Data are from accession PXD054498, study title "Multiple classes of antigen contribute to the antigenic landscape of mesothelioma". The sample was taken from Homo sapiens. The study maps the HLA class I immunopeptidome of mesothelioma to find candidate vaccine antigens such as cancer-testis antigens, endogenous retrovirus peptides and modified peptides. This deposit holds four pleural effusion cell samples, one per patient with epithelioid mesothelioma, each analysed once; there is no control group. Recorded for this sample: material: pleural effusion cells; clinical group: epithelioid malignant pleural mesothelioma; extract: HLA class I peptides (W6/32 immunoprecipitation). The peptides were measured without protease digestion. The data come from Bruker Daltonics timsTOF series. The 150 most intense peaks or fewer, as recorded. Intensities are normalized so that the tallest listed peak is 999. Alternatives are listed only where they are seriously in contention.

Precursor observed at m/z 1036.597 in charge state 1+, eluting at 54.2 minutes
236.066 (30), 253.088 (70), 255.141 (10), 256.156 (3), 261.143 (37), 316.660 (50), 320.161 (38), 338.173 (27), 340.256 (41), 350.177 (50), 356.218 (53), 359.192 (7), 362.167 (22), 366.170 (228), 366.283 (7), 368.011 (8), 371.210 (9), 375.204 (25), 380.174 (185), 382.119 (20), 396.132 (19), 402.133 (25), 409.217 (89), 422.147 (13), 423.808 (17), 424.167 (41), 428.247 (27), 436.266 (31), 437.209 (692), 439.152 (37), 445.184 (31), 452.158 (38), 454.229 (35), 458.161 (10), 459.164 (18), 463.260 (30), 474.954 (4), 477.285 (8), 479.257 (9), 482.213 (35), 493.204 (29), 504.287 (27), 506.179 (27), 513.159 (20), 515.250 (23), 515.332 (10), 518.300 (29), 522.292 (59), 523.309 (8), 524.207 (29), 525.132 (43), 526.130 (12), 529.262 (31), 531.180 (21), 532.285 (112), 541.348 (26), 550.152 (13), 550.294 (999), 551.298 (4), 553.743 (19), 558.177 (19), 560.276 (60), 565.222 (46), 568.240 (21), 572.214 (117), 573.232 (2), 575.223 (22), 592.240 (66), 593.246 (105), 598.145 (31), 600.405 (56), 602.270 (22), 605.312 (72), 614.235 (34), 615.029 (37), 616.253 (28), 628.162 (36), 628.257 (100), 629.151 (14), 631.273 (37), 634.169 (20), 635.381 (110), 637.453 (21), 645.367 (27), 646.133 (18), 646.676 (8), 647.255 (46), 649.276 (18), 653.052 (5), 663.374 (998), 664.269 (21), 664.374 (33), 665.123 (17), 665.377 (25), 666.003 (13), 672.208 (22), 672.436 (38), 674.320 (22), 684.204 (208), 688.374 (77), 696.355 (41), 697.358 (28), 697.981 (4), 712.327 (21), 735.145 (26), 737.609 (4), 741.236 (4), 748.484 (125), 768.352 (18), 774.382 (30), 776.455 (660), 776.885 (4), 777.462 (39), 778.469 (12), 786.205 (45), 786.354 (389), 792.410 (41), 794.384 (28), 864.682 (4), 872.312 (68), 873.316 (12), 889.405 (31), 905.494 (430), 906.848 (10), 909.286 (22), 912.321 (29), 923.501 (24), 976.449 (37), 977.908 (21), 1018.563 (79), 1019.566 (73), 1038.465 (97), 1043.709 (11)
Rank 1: DHIALIIEL
Confidence in the match: high, 99%
Modified residues: none | Molecular formula: C48H81N11O14 | Share of listed intensity explained: 56% | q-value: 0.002 | Taxon: Homo sapiens | Neutral mass: 1035.590 Da | Order not fixed by the main ion series: D1-H2
Explained peaks: 253.088: b2 | 261.143: y2 | 338.173: a3 | 340.256: internal-LII | 356.218: y3-H2O | 366.170: b3 | 409.217: a4 | 437.209: b4 | 522.292: a5 | 532.285: b5-H2O | 550.294: b5 | 551.298: b5 isotope | 600.405: y5 | 635.381: a6 | 645.367: b6-H2O | 663.374: b6 | 664.374: b6 isotope | 665.377: b6 2nd isotope | 776.455: b7 | 777.462: b7 isotope | 778.469: b7 2nd isotope | 905.494: b8 | 1018.563: p-H2O | 1019.566: p-H2O isotope